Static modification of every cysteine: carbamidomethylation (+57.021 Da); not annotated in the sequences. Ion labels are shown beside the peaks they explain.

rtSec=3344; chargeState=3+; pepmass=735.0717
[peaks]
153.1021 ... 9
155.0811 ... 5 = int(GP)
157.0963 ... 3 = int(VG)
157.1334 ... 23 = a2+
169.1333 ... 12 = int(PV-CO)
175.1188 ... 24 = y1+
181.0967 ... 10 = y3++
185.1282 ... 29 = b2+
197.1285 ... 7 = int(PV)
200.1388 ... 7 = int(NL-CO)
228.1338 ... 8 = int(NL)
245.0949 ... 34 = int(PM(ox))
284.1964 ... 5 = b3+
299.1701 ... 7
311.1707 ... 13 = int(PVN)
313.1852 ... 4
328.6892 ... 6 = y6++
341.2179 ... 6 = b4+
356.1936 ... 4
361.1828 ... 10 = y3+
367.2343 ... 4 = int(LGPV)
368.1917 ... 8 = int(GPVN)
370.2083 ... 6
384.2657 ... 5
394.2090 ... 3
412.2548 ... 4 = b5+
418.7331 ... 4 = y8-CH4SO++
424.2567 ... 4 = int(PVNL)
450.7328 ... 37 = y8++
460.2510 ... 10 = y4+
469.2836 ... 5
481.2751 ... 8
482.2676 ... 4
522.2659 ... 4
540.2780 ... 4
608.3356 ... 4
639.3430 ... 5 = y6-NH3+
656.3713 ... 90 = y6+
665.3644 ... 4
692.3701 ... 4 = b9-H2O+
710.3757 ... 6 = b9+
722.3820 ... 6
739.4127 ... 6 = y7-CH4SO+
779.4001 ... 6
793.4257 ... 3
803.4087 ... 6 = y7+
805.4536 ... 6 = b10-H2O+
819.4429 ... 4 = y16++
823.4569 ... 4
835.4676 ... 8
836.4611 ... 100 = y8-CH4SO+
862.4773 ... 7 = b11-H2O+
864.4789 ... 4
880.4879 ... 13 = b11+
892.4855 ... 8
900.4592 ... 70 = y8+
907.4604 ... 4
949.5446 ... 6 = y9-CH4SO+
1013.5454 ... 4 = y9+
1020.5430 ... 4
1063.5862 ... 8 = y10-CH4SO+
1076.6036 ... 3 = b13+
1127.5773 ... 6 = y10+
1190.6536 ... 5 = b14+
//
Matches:
1. AIVGAGPGSLGPVNLPM(ox)PVVADR (0.99)
Chemical formula: C97H163N27O29S
Calculated mass: 2202.1831 Da
Explained intensity: 84%
Cleavages seen: 15 of 22
Residues whose order the peaks leave open: A1-I2, G6-P7, G8-S9, L10-G11, P12-V13, P18-V19, A21-D22

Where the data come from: Digest: trypsin. Note that the data were acquired on Q Exactive with HCD fragmentation.